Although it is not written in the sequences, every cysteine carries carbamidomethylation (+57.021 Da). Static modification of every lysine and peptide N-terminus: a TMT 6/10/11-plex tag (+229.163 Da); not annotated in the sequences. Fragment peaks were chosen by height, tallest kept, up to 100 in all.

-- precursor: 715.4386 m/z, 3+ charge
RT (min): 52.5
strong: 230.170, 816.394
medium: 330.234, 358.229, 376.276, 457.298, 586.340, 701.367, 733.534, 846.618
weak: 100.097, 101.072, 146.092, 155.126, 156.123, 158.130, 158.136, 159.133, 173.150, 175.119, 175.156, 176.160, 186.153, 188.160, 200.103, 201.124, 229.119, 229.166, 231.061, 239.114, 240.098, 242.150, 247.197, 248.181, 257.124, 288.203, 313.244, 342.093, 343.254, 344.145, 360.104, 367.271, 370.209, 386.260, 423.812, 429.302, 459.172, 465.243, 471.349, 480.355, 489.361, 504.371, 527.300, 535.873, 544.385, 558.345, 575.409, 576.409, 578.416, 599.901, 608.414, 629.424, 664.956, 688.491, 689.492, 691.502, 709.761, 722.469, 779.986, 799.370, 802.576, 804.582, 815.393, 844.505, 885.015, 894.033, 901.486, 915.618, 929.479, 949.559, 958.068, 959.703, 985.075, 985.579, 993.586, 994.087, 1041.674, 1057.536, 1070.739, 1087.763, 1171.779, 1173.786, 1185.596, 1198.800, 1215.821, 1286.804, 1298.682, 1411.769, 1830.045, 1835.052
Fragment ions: y1 +K (376.276); y2 +K (733.534); y2^2 (367.271); y3 +L (846.618); y3^2 (423.812); y4 +L (959.703); y4^2 (480.355); y5 +Q (1087.763); y5^2 (544.385); y6 +Q (1215.821); y6^2 (608.414); y7^2 +I (664.956); y8^2 +D (722.469); y9^2 +D (779.986); y10^2 +E (844.505); y11^2 +V (894.033); b1 +Q (358.229); b2 +V (457.298); b3 +E (586.340); b4 +D (701.367); b5 +D (816.394); b6 +I (929.479); b7 +Q (1057.536); b8 +Q (1185.596); b9 +L (1298.682); b10 +L (1411.769); b11^2 +K (885.015); y5-17 (1070.739); y5-17^2 (535.873); y6-17 (1198.800); y6-17^2 (599.901); b5-17 (799.370); a1 (330.234); a2 (429.302); a3 (558.345); a6 (901.486); parent-17^3 (709.761); internal VE-28 (201.124); internal VE (229.119); internal DD (231.061); internal IQ (242.150); internal QQ (257.124); internal EDD-18 (342.093); internal VED (344.145); internal EDD (360.104); internal IQQ (370.209); internal VEDD (459.172); internal LK (471.349); immonium Q (101.072); intact tag (230.170)
Assignment: QVEDDIQQLLKK
Probability correct: 0.99
Chemical formula: C87[13C]12H169N20[15N]3O28
Backbone bonds with an ion: 11 of 11
Observed mass: 2143.294 Da

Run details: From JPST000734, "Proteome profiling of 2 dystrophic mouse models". This one is from Mus musculus. Experimental condition: strain: C57BL/6 background; material: tibialis anterior muscle; health: mixed: healthy and Duchenne muscular dystrophy models; time: 16 weeks of age; multiplexed genotypes: wild type, mdx, mdx52 (3 mice each); fraction: IEF fraction 59. Cleaved with trypsin. Instrument: Q Exactive (fragmentation by HCD).